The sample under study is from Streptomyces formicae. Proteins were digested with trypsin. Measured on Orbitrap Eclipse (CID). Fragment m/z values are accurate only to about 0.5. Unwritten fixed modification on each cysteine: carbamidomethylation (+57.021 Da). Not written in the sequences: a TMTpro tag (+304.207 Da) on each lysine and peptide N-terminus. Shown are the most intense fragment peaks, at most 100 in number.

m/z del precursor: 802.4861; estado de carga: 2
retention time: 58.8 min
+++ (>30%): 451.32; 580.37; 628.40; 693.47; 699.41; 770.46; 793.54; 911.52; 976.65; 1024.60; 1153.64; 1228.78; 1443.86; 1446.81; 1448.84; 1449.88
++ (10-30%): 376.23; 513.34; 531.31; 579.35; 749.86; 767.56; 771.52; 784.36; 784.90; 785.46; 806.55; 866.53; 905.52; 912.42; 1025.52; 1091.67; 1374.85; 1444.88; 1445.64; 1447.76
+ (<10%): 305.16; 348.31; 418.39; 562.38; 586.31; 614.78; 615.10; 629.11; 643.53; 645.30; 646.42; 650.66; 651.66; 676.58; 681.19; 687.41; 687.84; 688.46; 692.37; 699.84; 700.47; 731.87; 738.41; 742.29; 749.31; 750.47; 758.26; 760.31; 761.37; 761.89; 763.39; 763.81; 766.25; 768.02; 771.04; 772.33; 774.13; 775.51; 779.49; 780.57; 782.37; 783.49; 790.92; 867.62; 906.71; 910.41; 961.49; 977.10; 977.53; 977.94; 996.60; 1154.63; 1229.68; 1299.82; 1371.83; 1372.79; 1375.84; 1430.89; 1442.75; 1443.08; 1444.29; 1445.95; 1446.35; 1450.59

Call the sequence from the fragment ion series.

Precursor m/z = 802.4861, charge = 2+, neutral mass = 1602.958 Da.

y series, read from the C-terminus, starting from water plus a proton (19.018):
y1 451.32: +432.30 = K(+304.21)
y2 580.37: +129.05 = E
y3 693.47: +113.10 = L/I
y4 806.55: +113.08 = L/I
y5 905.52: +98.97 = V
y6 976.65: +71.13 = A
y7 1091.67: +115.02 = D
y8 1228.78: +137.11 = H
MH+ minus the last y ion: 375.18 = A with the terminal +304.21

In the b series, reading runs from the N-terminus and begins at a proton (1.007):
b1 376.23: +375.22 = A with the terminal +304.21
b2 513.34: +137.11 = H
b3 628.40: +115.06 = D
b4 699.41: +71.01 = A
b6 911.52: +212.11 = a gap that may be D + P, or L/I + V (this step gives no order)
b7 1024.60: +113.08 = L/I
b8 1153.64: +129.04 = E
Difference between MH+ less water and the last b ion: 432.31 = K(+304.21)

Calculated mass 1602.959 Da; matched peptide AHDAVLIEK. The ladders do not distinguish L from I.

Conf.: firm
Assignments: 628.40: b3; 976.65: y6; 580.37: y2; 1024.60: b7; 1153.64: b8; 693.47: y3; 1228.78: y8; 699.41: b4; 911.52: b6; 451.32: y1; 793.54: prec-H2O²⁺; 376.23: b1; 905.52: y5; 1091.67: y7; 806.55: y4; 1025.52: b7+i; 513.34: b2; 912.42: b6+i; 614.78: y8²⁺; 1229.68: y8+i; 1154.63: b8+i; 996.60: a7; 562.38: y2-H2O; 348.31: a1; 906.71: y5+i